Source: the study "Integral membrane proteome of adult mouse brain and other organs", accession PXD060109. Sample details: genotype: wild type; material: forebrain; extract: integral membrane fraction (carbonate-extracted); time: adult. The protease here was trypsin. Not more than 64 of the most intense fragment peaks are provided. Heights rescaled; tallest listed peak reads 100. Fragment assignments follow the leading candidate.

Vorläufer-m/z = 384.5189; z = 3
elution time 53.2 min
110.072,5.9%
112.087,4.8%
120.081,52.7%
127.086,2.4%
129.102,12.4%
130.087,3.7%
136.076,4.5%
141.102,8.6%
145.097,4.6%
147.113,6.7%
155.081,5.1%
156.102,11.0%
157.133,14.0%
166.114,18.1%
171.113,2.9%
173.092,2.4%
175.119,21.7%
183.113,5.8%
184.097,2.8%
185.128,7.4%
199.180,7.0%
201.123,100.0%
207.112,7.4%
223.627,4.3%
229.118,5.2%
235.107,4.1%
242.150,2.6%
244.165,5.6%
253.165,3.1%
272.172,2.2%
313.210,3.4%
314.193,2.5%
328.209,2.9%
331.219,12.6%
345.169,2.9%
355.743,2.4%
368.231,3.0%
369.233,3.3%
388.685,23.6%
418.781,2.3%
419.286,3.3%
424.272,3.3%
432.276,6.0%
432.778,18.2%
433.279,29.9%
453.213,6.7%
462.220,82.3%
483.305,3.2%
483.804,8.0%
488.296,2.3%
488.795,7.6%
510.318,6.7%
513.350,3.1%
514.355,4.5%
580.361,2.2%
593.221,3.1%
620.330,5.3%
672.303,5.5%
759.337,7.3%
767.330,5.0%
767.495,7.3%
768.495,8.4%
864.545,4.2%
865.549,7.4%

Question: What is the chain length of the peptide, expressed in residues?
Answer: Residues: 9.

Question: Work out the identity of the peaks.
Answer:
- 112.09: immonium R-NH3
- 120.08: immonium F
- 166.11: y2(2+)
- 175.12: y1
- 201.12: a2
- 207.11: int(FS-CO)
- 223.63: y3(2+)
- 229.12: b2
- 235.11: int(FS)
- 313.21: y2-H2O
- 314.19: y2-NH3
- 331.22: y2
- 345.17: y5(2+)
- 388.69: y6(2+)
- 453.21: y7-H2O(2+)
- 462.22: y7(2+)
- 672.30: y5-NH3
- 759.34: y6-NH3

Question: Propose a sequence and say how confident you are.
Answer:
1. DIFSNEDRR, 0.99